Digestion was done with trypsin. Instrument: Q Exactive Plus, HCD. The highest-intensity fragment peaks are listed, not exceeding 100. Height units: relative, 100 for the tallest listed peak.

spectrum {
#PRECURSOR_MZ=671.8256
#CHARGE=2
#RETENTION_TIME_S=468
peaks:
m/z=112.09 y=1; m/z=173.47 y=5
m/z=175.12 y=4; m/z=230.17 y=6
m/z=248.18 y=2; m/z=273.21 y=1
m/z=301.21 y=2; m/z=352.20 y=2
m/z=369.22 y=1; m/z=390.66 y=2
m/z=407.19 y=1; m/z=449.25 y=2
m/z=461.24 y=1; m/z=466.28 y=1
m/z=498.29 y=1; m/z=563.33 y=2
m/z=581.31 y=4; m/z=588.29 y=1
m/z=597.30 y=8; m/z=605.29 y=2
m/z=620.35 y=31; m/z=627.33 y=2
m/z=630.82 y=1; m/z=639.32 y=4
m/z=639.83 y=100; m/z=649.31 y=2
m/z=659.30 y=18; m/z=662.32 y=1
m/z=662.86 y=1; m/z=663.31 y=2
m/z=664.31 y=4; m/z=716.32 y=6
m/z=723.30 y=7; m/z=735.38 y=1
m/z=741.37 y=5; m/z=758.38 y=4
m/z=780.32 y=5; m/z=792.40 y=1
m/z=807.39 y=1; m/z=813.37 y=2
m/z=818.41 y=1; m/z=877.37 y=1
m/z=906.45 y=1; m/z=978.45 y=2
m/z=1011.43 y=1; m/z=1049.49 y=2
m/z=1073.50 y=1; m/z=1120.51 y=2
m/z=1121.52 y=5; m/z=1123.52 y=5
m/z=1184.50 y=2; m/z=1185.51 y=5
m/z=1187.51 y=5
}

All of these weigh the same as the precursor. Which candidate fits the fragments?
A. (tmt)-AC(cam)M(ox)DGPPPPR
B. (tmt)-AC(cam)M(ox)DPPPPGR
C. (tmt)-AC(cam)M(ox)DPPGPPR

Select A ((tmt)-AC(cam)M(ox)DGPPPPR).

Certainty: firm, 99%
Fragment matches: 112.09 is imm(R-NH3) | 175.12 is y1 | 230.17 is whole tag | 273.21 is a1 | 301.21 is b1 | 352.20 is y3-NH3 | 369.22 is y3 | 449.25 is y4-NH3 | 461.24 is b2 | 466.28 is y4 | 563.33 is y5 | 620.35 is y6 | 639.83 is p-CH4SO^2+ | 659.30 is b4-CH4SO | 663.31 is p-NH3^2+ | 716.32 is b5-CH4SO | 723.30 is b4 | 735.38 is y7 | 780.32 is b5 | 813.37 is b6-CH4SO | 818.41 is y8-CH4SO | 877.37 is b6 | 978.45 is y9-CH4SO